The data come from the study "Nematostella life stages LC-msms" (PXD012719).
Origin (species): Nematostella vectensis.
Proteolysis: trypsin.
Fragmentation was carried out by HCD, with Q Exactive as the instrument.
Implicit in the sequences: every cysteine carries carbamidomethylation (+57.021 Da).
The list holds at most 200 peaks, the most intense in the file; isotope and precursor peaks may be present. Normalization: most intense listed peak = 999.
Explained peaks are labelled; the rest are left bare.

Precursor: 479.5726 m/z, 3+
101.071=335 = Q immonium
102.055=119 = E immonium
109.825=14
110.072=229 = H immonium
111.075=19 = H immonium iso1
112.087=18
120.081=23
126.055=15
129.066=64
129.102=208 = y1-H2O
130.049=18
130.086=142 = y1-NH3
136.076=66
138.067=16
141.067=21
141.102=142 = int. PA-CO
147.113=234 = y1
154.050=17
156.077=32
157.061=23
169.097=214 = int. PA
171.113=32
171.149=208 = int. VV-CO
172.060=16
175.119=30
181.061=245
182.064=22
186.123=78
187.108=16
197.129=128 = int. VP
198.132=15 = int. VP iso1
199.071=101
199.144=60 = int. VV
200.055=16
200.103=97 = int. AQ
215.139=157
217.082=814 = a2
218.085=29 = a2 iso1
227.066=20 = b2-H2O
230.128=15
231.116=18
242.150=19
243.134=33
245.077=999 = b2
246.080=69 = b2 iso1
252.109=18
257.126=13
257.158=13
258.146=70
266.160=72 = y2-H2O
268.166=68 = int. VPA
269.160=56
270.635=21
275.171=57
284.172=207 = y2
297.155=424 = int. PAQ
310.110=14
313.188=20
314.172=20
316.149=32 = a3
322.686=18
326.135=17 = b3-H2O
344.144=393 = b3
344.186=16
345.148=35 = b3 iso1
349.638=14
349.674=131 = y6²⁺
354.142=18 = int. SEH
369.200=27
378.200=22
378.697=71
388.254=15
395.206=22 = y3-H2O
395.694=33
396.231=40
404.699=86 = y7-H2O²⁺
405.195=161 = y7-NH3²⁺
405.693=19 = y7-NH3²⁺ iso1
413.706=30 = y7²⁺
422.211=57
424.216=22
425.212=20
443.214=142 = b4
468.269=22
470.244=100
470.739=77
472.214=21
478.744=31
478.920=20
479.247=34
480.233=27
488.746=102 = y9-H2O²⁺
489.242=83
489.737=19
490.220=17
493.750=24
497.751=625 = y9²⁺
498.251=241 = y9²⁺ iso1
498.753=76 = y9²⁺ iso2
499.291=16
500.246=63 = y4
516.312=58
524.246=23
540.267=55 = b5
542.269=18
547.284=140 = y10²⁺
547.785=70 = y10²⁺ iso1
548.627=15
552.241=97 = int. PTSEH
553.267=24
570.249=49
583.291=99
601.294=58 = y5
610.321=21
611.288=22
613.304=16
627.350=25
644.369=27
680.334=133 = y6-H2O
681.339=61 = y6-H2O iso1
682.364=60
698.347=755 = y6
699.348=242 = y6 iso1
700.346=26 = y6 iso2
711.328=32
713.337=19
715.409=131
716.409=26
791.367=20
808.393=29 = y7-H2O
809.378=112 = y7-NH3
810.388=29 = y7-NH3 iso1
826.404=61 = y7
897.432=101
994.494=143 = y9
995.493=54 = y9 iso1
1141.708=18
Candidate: DEVVPAQPTSEHK (near certain, 99%)
Mods: none | Molecular formula: C61H97N17O23 | Error: +1.1 ppm | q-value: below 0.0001 | From protein: 40S ribosomal protein S3 (NEMVEDRAFT_v1g158071, A7RFX1) | Residues whose order the peaks leave open: D1-E2, S10-E11